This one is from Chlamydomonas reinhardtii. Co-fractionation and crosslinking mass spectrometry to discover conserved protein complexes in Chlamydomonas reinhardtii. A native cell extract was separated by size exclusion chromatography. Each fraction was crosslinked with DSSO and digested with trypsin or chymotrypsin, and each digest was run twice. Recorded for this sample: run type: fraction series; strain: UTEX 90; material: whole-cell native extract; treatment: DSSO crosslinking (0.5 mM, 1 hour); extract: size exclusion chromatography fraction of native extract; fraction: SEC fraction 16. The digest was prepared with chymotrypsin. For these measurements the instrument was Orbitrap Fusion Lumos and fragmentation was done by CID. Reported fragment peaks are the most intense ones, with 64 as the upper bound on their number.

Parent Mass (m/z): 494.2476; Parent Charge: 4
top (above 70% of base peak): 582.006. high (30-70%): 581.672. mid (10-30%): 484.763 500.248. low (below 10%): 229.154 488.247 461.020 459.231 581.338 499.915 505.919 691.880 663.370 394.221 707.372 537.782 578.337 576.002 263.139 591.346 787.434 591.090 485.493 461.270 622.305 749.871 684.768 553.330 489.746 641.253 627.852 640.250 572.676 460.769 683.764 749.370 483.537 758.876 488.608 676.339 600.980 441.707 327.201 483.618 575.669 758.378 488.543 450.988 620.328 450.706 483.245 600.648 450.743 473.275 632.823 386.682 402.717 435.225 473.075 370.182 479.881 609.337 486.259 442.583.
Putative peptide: RSGSAPDTQVISDNVKHY (prob. 65%)
Neutral mass: 1972.961 Da
Assigned peaks: y8^2+ at 488.25, y9^2+ at 537.78, y11^3+ at 435.23, y13^2+ at 758.38, y13^3+ at 505.92, b5 at 459.23, b8^2+ at 386.68, b10^2+ at 500.25, y13-H2O^2+ at 749.37, b4-H2O at 370.18, b9-H2O^2+ at 441.71, p-H2O^4+ at 489.75, y13-H2O^2+ iso1 at 749.87, y13^2+ iso1 at 758.88